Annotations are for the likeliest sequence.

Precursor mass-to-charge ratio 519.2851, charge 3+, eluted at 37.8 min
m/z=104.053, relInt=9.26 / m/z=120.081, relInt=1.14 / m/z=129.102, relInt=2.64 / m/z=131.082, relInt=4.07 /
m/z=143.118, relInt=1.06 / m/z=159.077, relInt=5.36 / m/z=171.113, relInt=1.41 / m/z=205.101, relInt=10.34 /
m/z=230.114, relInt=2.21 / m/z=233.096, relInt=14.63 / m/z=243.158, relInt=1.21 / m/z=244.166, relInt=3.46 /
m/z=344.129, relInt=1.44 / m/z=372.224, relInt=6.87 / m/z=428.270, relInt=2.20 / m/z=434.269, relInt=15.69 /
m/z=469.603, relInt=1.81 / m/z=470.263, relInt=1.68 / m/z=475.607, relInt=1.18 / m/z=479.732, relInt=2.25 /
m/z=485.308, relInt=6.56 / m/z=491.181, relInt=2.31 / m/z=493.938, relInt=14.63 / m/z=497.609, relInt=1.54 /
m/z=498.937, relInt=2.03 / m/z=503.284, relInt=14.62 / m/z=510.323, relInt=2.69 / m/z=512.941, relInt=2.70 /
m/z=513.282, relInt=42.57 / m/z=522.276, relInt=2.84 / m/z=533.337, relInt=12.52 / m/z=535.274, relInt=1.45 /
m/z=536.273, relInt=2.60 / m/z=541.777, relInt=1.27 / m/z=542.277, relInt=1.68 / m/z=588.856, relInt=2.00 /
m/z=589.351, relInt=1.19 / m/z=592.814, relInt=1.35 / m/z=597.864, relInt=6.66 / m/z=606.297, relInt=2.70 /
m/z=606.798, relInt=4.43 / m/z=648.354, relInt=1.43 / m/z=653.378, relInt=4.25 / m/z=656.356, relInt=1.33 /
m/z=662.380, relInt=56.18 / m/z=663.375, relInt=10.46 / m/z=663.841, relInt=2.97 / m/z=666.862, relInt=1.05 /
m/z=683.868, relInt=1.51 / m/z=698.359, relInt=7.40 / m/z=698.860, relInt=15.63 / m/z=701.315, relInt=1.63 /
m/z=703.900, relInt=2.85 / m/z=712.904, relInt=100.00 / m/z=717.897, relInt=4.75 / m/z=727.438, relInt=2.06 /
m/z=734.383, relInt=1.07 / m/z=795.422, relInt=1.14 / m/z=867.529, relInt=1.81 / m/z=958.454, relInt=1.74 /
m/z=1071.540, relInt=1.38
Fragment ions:
104.053  Imm-M
129.102  y1-H2O
143.118  int LG-CO
171.113  int LG
205.101  a2
233.096  b2
243.158  y5^2
244.166  y2
344.129  b3-H2O
372.224  y4
428.270  y8^2
475.607  y13^3
479.732  b8^2
485.308  y5
491.181  b4
513.282  parent-H2O^3
533.337  y10^2
536.273  b9^2
588.856  y11-H2O^2
589.351  y11-NH3^2
592.814  b10^2
597.864  y11^2
653.378  y12-H2O^2
662.380  y12^2
701.315  b6
703.900  y13-H2O^2
712.904  y13^2
727.438  y7
958.454  b8
1071.540  b9
Best candidate: MTEEPIKEILGAPK (confident)
Mods: none
Formula: C69H118N16O22S
Intensity explained: 69%
Backbone bonds with an ion: 10 of 13
Precursor neutral mass: 1554.833 Da
Residues whose order the peaks leave open: P5-I6, G11-A12, P13-K14

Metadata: Experimental condition: run type: standard. Dissociation method: HCD. Source: synthetic peptides.